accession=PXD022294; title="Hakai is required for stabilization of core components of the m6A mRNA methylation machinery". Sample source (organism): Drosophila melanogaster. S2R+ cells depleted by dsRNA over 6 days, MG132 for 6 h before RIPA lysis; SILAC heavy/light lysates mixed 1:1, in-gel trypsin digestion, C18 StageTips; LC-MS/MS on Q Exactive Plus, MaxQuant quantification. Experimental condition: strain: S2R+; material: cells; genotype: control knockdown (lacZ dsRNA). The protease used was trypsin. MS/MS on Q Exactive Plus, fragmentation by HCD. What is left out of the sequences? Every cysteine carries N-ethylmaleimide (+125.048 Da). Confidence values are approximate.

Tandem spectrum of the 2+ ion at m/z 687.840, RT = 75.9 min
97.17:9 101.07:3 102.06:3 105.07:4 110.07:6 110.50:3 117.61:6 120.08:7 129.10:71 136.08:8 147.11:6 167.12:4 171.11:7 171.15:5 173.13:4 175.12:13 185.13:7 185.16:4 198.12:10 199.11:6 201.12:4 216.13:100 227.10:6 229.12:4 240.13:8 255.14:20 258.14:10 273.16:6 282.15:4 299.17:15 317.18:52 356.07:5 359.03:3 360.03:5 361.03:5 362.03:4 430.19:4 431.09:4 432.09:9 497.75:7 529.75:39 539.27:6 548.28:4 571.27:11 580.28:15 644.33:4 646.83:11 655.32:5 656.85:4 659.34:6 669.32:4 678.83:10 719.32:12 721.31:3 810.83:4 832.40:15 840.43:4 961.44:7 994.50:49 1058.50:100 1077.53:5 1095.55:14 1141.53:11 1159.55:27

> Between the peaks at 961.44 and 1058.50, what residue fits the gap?
The two peaks differ by 97.06; this matches proline (P), residue mass 97.05.

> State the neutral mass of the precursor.
1373.665 Da, the result of (m/z minus 1.00728) times 2.

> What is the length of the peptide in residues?
11 residues.

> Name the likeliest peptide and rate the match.
  SKTPEIYM[Oxidation]AYR (prob. 0.99)

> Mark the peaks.
175.12,y1
719.32,y5
832.40,y6
961.44,y7
1058.50,y8
529.75,y8^2
1159.55,y9
580.28,y9^2
644.33,y10^2
216.13,b2
317.18,b3
655.32,y5-CH4SO
994.50,y8-CH4SO
497.75,y8-CH4SO^2
1095.55,y9-CH4SO
1141.53,y9-H2O
548.28,y9-CH4SO^2
571.27,y9-H2O^2
198.12,b2-H2O
199.11,b2-NH3
299.17,b3-H2O
678.83,parent-H2O^2
227.10,PE internal
102.06,imm. E
136.08,imm. Y

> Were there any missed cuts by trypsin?
Count: 1. Location: after K2.

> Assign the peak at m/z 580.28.
The peak at m/z 580.28 is assigned to y9^2, which represents the last 9 residues (TPEIYMAYR), charge 2+.

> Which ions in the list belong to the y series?
y1, y5, y6, y7, y8, y9 and y10.

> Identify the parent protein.
Brahma associated protein 155 kDa (mor, Q9VF03), residues 482 to 492.